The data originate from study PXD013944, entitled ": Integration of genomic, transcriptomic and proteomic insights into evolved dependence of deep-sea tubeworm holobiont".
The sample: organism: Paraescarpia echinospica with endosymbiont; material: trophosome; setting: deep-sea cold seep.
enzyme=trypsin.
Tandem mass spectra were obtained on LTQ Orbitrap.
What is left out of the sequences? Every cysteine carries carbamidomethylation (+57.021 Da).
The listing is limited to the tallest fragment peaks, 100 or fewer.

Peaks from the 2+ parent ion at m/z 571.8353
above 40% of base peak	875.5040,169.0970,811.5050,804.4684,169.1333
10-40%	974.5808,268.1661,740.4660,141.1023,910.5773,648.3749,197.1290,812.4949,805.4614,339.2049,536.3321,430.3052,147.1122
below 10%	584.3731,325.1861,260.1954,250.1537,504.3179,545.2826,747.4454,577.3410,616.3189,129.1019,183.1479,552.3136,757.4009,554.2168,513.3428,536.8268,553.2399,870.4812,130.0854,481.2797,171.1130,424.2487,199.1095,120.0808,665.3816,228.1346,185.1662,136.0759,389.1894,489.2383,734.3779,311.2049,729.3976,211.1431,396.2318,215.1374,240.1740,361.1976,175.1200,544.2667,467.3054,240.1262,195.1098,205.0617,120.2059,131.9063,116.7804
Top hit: APVAGVAM(ox)GLIK (confidence 0.99)
Modifications: oxidation on M8 | Chemical formula: C51H91N13O14S | Monoisotopic mass: 1141.6529 Da | Share of listed intensity explained: 75% | Backbone bonds with an ion: 9 of 11 | Measured neutral mass: 1141.656 Da
Identified fragments:
129.1019 → y(1)-H2O
130.0854 → y(1)-NH3
141.1023 → a(2)
147.1122 → y(1)
169.0970 → b(2)
169.1333 → internal-PV-CO
171.1130 → internal-VA
197.1290 → internal-PV
228.1346 → internal-VAG
240.1740 → a(3)
250.1537 → b(3)-H2O
260.1954 → y(2)
268.1661 → b(3)
325.1861 → internal-PVAG
339.2049 → b(4)
389.1894 → internal-AM(ox)GL
396.2318 → b(5)
430.3052 → y(4)
513.3428 → y(5)-CH4SO
577.3410 → y(5)
648.3749 → y(6)
740.4660 → y(8)-CH4SO
747.4454 → y(7)
804.4684 → y(8)
811.5050 → y(9)-CH4SO
875.5040 → y(9)
910.5773 → y(10)-CH4SO
974.5808 → y(10)